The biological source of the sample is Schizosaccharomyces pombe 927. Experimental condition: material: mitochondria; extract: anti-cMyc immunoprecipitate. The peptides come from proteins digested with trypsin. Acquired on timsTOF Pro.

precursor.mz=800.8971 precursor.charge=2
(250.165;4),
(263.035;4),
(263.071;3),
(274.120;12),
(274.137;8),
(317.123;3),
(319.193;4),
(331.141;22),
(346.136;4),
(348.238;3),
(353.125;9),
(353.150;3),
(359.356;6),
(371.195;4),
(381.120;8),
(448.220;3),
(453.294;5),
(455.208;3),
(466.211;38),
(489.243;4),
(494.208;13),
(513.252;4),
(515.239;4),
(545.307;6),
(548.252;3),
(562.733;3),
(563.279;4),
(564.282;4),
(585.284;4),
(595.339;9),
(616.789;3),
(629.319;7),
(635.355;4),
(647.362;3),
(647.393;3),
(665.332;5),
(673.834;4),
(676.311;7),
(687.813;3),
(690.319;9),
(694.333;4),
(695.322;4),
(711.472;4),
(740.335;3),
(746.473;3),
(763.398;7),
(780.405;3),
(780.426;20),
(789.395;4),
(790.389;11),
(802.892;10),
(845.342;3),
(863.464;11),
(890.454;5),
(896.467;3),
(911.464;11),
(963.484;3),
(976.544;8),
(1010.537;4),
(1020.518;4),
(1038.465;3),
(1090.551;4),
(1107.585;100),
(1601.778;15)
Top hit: LC[+57.0215]GYPVMGQYLTAK, probability 99%
Molecular formula: C72H113N17O20S2
Calculated monoisotopic mass: 1599.7789 Da
Bond coverage: 8 of 13
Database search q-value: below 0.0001
Protein: Uncharacterized acyltransferase C1851.02 (SPAC1851.02, Q9US20)
Location: 60-73
Protein's organism: Schizosaccharomyces pombe
Precursor neutral mass: 1599.780 Da
Stretches of unproven order: L1-C2, G8-Q9, Y10-L11, T12-K14
Ion assignments:
1107.59 → y10
466.21 → a4
331.14 → b3
780.43 → y7
494.21 → b4
274.12 → b2
911.46 → y8
595.34 → y5
690.32 → b6
381.12 → int C[+57.0215]GY
763.40 → y7-NH3
676.31 → int PVMGQY
1090.55 → y10-NH3
1010.54 → y9
319.19 → y3